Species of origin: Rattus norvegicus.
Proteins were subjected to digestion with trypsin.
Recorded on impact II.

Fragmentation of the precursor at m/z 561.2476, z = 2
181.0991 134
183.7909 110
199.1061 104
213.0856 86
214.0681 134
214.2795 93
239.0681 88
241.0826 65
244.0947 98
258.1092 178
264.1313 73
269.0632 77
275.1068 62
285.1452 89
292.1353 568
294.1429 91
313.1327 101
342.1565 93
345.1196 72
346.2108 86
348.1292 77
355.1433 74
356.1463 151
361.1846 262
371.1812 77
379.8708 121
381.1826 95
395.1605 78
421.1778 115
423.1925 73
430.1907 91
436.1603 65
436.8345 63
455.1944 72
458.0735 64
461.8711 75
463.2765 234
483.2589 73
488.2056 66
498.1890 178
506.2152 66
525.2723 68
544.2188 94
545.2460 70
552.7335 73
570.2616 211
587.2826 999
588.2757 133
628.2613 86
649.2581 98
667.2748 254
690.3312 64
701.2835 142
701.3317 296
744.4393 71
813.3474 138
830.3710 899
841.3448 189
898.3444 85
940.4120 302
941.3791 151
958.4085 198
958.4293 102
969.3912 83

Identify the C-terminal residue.
R (arginine).

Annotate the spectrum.
361.1846 y3 | 587.2826 y5 | 294.1429 y5++ | 701.3317 y6 | 830.3710 y7 | 958.4293 y8 | 292.1353 b2 | 421.1778 b3 | 570.2616 y5-NH3 | 285.1452 y5-H2O++ | 342.1565 y6-H2O++ | 813.3474 y7-NH3 | 940.4120 y8-H2O | 275.1068 b2-NH3 | 264.1313 a2 | 552.7335 prec-NH3++ | 244.0947 int EN | 258.1092 int QE | 356.1463 int PEE

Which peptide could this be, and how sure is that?
1) YQENPEEGR, probability 0.99

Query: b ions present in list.
b2 and b3.